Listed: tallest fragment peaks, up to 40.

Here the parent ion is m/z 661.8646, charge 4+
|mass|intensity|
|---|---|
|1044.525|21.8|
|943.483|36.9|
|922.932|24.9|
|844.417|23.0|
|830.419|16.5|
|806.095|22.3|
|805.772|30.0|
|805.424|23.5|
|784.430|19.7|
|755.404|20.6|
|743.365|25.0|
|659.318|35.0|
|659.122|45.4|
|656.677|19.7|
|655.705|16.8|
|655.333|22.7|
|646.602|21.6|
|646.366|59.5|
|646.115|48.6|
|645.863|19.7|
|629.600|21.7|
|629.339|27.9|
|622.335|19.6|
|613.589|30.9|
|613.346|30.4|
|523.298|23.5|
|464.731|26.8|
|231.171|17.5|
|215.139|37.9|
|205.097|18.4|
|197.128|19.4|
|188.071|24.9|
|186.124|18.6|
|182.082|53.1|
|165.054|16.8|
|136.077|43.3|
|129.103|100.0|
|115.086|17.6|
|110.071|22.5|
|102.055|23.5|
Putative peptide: VERSAAETVTKGGIM[Oxidation]LPEKSQGKVL (prob. 0.90)
PTMs: oxidation on M15
Molecular formula: C113H198N32O38S
Source protein: 10 kDa heat shock protein, mitochondrial (HSPE1, P61604)
Residues: 18-42
Protein's organism: Homo sapiens
Order not fixed by the main ion series: V1-E7, K11-E18, K19-K23, V24-L25
Annotated peaks:
prec-CH4SO^4 2nd isotope	646.37
prec-CH4SO^4 isotope	646.12
b9	943.48
b18^3	629.34
b7	743.37
immonium E	102.06
b23^3	805.42
b8	844.42
b10	1044.53
prec-CH4SO^4	645.86
y2	231.17

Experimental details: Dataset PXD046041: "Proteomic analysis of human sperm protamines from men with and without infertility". The sample comes from Homo sapiens. The proteins underwent chymotrypsin digestion. Recorded on Orbitrap Fusion Lumos.